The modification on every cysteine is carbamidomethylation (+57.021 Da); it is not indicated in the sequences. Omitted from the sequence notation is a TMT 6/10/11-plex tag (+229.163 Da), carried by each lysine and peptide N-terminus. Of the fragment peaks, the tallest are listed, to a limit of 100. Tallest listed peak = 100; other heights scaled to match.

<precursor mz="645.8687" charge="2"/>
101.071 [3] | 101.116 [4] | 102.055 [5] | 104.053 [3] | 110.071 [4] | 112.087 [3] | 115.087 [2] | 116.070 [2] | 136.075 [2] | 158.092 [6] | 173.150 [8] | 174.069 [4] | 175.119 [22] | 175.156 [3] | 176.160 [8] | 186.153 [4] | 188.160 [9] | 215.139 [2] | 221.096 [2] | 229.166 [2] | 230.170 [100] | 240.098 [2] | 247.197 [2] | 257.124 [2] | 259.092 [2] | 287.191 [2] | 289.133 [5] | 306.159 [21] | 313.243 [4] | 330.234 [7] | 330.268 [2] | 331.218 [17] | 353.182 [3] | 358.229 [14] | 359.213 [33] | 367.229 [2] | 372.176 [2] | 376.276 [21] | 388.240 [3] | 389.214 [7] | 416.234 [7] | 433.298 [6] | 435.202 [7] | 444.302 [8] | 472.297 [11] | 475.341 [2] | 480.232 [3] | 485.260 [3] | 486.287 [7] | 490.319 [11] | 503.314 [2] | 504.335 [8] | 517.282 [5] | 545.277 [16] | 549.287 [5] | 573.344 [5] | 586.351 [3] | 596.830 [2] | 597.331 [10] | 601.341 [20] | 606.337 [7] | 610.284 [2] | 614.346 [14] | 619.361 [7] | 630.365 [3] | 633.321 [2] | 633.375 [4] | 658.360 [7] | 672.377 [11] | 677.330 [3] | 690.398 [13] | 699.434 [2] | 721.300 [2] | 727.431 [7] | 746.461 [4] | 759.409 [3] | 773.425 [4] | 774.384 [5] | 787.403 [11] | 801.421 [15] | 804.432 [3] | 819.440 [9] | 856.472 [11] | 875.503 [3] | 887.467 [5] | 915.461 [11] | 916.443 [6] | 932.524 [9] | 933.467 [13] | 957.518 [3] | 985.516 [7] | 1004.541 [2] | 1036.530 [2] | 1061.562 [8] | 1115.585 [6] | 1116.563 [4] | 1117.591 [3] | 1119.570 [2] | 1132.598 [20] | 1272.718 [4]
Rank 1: EIEAENK
Estimated confidence: 0.95
Other possibilities: -
Molecular formula: C50[13C]8H97N11[15N]2O19 | Error: -0.3 ppm | Intensity explained: 42% | Source protein: DNA repair endonuclease XPF (ERCC4, Q92889) | Species: Homo sapiens
Assignments: imm E at 102.06 | intact tag at 230.17 | a1 at 331.22 | b1 at 359.21 | y1 at 376.28 | a2 at 444.30 | b2 at 472.30 | y2 at 490.32 | a3 at 573.34 | b3 at 601.34 | y3 at 619.36 | b4 at 672.38 | y4 at 690.40 | a5 at 773.43 | b5 at 801.42 | y5 at 819.44 | a6 at 887.47 | b6 at 915.46 | y6 at 932.52

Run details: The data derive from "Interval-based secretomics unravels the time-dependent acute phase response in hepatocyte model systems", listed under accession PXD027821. Sample from Homo sapiens. Conditions of this sample: material: secretome (cell culture supernatant). enzyme=trypsin. Data acquired on Q Exactive.